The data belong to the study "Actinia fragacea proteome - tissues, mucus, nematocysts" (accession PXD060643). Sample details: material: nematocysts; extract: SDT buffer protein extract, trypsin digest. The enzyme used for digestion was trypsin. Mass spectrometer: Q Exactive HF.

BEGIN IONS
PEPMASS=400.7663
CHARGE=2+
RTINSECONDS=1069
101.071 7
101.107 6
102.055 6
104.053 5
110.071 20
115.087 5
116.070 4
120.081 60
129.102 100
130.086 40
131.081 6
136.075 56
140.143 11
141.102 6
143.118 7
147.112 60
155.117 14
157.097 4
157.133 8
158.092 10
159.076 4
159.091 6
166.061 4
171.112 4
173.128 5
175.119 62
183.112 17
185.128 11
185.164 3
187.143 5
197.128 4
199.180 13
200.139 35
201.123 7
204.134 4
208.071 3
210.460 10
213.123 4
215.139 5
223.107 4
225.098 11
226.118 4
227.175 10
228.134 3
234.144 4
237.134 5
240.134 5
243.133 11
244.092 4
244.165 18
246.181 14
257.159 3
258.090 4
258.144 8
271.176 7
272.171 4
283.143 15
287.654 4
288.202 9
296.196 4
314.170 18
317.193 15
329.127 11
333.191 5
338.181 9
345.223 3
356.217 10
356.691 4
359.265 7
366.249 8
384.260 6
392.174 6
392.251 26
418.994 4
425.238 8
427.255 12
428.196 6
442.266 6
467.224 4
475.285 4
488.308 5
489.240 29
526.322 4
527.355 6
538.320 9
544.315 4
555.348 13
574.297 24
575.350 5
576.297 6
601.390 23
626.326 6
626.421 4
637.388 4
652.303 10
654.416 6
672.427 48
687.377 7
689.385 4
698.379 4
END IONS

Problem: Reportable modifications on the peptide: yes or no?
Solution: The answer is no.

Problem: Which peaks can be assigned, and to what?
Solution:
- 147.112: y(1)+ +K
- 246.181: y(2)+ +V
- 359.265: y(3)+ +L
- 488.308: y(4)+ +E
- 601.390: y(5)+ +L
- 672.427: y(6)+ +A
- 200.139: b(2)+ +KA
- 442.266: b(4)+ +LE
- 555.348: b(5)+ +L
- 654.416: b(6)+ +V
- 129.102: y(1)-H2O+
- 130.086: y(1)-NH3+
- 183.112: b(2)-NH3+
- 296.196: b(3)-NH3+
- 425.238: b(4)-NH3+
- 213.123: b(4)-NH3++
- 538.320: b(5)-NH3+
- 637.388: b(6)-NH3+
- 101.107: a(1)+
- 527.355: a(5)+
- 626.421: a(6)+
- 392.251: precursor-NH3++
- 314.170: int ALE
- 356.217: int LEL
- 427.255: int ALEL
- 102.055: immonium E

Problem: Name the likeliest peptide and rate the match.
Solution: KALELVK (0.99)

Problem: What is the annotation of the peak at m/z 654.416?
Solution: The ion at m/z 654.416 is b(6)+, corresponding to the first 6 residues (KALELV), charge 1+.

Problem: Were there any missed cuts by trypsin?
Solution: 1, on the C-terminal side of K1.